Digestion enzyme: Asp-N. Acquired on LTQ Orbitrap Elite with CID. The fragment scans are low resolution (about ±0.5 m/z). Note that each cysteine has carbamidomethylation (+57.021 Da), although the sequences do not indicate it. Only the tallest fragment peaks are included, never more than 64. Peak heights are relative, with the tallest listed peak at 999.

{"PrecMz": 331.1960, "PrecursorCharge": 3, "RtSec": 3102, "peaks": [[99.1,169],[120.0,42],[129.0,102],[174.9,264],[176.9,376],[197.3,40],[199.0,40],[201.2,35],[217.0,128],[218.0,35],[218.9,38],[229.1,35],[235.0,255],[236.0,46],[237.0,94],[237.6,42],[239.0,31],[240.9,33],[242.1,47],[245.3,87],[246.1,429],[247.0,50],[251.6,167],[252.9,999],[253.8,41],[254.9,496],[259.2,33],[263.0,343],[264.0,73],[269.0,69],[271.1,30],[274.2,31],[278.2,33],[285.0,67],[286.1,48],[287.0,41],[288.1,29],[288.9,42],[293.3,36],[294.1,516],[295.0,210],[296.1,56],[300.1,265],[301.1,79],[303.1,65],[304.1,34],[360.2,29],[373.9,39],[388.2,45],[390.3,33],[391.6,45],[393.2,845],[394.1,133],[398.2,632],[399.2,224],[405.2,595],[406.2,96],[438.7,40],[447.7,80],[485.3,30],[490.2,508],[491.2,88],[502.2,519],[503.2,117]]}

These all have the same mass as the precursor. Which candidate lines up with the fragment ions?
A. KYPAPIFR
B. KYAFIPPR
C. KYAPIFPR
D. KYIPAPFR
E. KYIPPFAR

Final answer: E, KYIPPFAR.

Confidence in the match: very high
Labelled peaks: 246.1 y2+ +AR | 393.2 y3+ +F | 490.2 y4+ +P | 294.1 y5++ +P | 405.2 b3+ +KYI | 502.2 b4+ +P | 251.6 b4++ | 300.1 b5++ +P | 388.2 b3-NH3+ | 120.0 Imm-F | 394.1 y3+ 13C | 406.2 b3+ 13C | 491.2 y4+ 13C | 503.2 b4+ 13C